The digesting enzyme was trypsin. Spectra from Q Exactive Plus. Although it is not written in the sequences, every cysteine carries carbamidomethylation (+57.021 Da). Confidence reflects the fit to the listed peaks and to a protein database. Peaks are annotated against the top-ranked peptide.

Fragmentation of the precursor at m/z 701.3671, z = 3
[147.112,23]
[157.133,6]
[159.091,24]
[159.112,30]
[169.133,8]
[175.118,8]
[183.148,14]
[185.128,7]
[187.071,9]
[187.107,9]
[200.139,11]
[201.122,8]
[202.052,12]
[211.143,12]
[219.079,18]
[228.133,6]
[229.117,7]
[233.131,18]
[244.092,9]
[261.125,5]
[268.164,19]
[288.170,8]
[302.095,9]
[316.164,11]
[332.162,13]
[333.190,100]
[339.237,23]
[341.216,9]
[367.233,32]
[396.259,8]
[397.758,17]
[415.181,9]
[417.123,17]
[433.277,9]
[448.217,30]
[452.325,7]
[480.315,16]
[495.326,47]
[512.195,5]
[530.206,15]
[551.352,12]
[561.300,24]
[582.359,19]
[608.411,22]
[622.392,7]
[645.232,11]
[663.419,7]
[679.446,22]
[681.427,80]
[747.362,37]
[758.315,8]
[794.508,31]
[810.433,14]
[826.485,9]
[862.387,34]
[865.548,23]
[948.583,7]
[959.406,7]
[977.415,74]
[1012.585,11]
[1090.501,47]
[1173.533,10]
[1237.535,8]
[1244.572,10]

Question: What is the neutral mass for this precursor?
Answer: Using (m/z − 1.00728) × 3, the mass is 2101.079 Da.

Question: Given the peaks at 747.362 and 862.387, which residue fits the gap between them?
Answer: For a gap of 115.025, the match is aspartate (D), with residue mass 115.027.

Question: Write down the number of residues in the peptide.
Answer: Residue count: 19.

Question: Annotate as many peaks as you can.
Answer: 147.112 (y_1 +K), 333.190 (y_2 +W), 448.217 (y_3 +D), 561.300 (y_4 +L), 747.362 (y_6 +GE), 862.387 (y_7 +D), 977.415 (y_8 +D), 1090.501 (y_9 +I), 1237.535 (y_10 +M[Oxidation]), 187.107 (b_2 +SV), 582.359 (b_6), 681.427 (b_7 +V), 341.216 (b_7++), 794.508 (b_8 +L), 397.758 (b_8++), 865.548 (b_9 +A), 433.277 (b_9++), 1012.585 (b_10 +M[Oxidation]), 316.164 (y_2-NH3), 959.406 (y_8-H2O), 1173.533 (y_10-CH4SO), 1244.572 (y_11-CH4SO), 663.419 (b_7-H2O), 948.583 (b_10-CH4SO), 159.112 (a_2), 157.133 (internal LA-CO), 183.148 (internal PL-CO), 185.128 (internal LA), 187.071 (internal GE), 201.122 (internal ID-CO), 211.143 (internal PL), 219.079 (internal AM[Oxidation]), 229.117 (internal ID), 233.131 (internal M[Oxidation]I-CO), 261.125 (internal M[Oxidation]I), 268.164 (internal PLG), 302.095 (internal DGE), 332.162 (internal LAM[Oxidation]), 339.237 (internal KPL), 367.233 (internal PLGV), 396.259 (internal KPLG), 415.181 (internal DGEL), 417.123 (internal DDGE), 480.315 (internal PLGVL), 551.352 (internal PLGVLA), 159.091 (imm. W)

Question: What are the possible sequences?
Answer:
- SVKPLGVLAM[Oxidation]IDDGELDWK (firm, 99%)

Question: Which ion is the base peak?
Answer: The annotation at m/z 333.190 is y_2, which stands for the last 2 residues (WK), charge 1+.

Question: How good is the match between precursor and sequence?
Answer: The error is +1.4 ppm relative to the theoretical m/z of 701.3661.

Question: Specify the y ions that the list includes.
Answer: y1, y2, y3, y4, y6, y7, y8, y9 and y10.

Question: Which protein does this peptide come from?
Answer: inorganic diphosphatase (PTTT1_LOCUS15833, A0A8J9S6N0), residues 86 to 104.